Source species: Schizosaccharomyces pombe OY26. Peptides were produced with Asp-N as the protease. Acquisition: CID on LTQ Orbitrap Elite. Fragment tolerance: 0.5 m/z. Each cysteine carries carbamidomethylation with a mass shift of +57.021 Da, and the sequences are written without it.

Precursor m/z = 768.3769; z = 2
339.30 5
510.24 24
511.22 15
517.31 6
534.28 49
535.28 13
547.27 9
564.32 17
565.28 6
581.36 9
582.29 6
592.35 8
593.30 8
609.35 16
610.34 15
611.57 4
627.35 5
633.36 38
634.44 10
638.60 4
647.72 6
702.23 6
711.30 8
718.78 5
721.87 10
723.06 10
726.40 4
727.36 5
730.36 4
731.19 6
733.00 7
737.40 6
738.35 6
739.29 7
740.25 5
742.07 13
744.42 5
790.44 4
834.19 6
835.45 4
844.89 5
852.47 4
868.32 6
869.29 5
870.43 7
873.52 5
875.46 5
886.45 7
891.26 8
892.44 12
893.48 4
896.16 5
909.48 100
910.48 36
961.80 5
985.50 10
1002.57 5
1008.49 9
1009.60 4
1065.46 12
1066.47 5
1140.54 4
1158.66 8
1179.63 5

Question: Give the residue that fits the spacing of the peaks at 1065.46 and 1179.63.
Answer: The residue mass of asparagine (N) is 114.04, which matches the gap of 114.17.

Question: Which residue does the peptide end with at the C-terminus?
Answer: Glycine, written G.

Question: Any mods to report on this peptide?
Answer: No reportable modification.

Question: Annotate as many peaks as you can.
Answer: 339.30 = b3-H2O, 510.24 = b5-H2O, 517.31 = y5-NH3, 534.28 = y5, 535.28 = y5 M+1, 581.36 = y11-H2O 2+, 609.35 = b6-H2O, 627.35 = b6, 633.36 = y6, 634.44 = y6 M+1, 744.42 = y7-H2O, 875.46 = a8, 886.45 = b8-NH3, 892.44 = y8-NH3, 893.48 = y8-NH3 M+1, 909.48 = y8, 910.48 = y8 M+1, 985.50 = b9-NH3, 1002.57 = b9, 1008.49 = y9, 1009.60 = y9 M+1, 1065.46 = y10, 1066.47 = y10 M+1, 1140.54 = b10-H2O, 1158.66 = b10, 1179.63 = y11

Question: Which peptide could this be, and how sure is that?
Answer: {"ELNNGVFEVRSTNG": "very strong, 99%"}

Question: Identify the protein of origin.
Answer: Iron-sulfur cluster biogenesis chaperone, mitochondrial (ssc1, P22774), residues 253 to 266.

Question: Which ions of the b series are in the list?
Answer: b6, b9 and b10.

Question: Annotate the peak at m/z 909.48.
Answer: The peak at m/z 909.48 comes from y8, that is, the last 8 residues (FEVRSTNG), charge 1+.

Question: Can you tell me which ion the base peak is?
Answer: m/z 909.48 is labelled y8, which refers to the last 8 residues (FEVRSTNG), charge 1+.